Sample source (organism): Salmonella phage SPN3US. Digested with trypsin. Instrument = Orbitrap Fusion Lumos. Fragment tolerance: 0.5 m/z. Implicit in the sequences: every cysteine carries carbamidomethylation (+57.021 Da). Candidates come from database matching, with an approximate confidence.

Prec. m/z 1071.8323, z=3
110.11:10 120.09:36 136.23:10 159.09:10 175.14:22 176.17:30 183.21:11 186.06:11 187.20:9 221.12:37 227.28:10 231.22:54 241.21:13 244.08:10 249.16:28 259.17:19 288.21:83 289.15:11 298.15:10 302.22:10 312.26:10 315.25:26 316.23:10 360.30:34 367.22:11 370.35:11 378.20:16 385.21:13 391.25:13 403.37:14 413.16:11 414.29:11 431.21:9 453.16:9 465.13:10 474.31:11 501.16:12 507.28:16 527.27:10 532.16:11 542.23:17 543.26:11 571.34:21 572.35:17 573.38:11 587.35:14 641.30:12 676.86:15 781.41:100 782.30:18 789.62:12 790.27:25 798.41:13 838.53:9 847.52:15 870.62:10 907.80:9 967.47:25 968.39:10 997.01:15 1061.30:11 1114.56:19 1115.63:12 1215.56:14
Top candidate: FTEEN(deam)GEVWQWIDPEHTFGEPPIADLR, strong; alternatively FTEENGEVWQ(deam)WIDPEHTFGEPPIADLR, very weak
The fragments leave the site open.
Formula: C147H205N35O47
Error: +0.7 ppm
Bonds covered: 17 of 26
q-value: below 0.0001
Observed mass: 3212.475 Da
Identified fragments (top candidate): 110.11 = immonium H | 120.09 = immonium F | 159.09 = immonium W | 175.14 = y1 | 221.12 = a2 | 231.22 = b2-H2O | 249.16 = b2 | 288.21 = y2 | 378.20 = b3 | 385.21 = y3-H2O | 391.25 = y7++ | 403.37 = y3 | 474.31 = y4 | 507.28 = b4 | 527.27 = y14+++ | 587.35 = y5 | 676.86 = y12++ | 781.41 = y7 | 782.30 = y7 iso1 | 790.27 = b7-H2O or y14++ | 847.52 = y15++ | 967.47 = y9 | 968.39 = y9 iso1 | 997.01 = y17++ | 1061.30 = y18++ | 1114.56 = y10 | 1115.63 = y10 iso1 | 1215.56 = y11